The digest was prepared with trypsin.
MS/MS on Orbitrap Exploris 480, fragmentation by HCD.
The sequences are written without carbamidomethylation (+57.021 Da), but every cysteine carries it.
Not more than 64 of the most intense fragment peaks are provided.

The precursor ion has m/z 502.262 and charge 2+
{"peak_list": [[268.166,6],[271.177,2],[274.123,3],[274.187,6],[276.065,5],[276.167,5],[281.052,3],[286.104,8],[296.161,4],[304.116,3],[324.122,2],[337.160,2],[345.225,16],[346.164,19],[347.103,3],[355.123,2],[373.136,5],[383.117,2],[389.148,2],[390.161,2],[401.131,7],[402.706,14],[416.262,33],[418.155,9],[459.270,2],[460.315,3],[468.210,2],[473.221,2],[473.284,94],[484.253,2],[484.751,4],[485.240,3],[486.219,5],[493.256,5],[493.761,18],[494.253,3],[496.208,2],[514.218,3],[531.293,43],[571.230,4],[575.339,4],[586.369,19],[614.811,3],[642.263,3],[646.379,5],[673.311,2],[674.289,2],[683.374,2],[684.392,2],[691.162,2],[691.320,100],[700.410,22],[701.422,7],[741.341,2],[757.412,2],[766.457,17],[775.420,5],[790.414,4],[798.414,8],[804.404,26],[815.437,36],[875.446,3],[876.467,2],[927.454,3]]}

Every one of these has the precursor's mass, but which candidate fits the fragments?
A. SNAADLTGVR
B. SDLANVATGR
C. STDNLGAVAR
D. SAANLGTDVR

C - STDNLGAVAR. Match counts for b and y ions: 2 for A, 0 for B, 8 for C and 1 for D.

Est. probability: 99%
Interpreted peaks:
m/z 473.284: y5
m/z 815.437: y8
m/z 416.262: y4
m/z 700.410: y7
m/z 586.369: y6
m/z 345.225: y3
m/z 418.155: b4
m/z 798.414: y8-NH3
m/z 286.104: b3-H2O
m/z 401.131: b4-NH3
m/z 493.256: precursor-H2O++
m/z 514.218: b5-NH3
m/z 304.116: b3
m/z 741.341: b8-NH3
m/z 390.161: a4